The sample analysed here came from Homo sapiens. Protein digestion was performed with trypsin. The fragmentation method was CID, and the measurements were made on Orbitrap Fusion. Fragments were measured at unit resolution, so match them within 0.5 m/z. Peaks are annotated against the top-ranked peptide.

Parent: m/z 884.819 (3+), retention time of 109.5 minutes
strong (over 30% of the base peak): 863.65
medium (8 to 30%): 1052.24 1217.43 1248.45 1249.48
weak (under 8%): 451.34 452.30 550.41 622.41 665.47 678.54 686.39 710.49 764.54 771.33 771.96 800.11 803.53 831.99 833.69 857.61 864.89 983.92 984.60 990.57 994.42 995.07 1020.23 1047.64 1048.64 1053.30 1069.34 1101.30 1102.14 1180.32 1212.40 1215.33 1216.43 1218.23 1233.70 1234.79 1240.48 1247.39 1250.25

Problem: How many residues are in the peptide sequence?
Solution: Residues: 16.

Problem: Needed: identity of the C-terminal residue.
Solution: Residue: lysine (K).

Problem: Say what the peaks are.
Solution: 451.34 (y(1)), 550.41 (y(2)), 1047.64 (y(7)), 1233.70 (y(9)), 833.69 (y(10)++), 1101.30 (y(15)++), 710.49 (b(7)++), 803.53 (b(9)++), 831.99 (b(10)++), 1052.24 (b(14)++), 1048.64 (y(7) isotope), 1234.79 (y(9) isotope)

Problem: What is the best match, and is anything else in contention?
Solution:
  (+304.21)-FSM(+15.99)PGFK(+304.21)GEGPEVDVK(+304.21) (confidence 99%)

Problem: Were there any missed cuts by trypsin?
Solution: It contains 1, located after K7.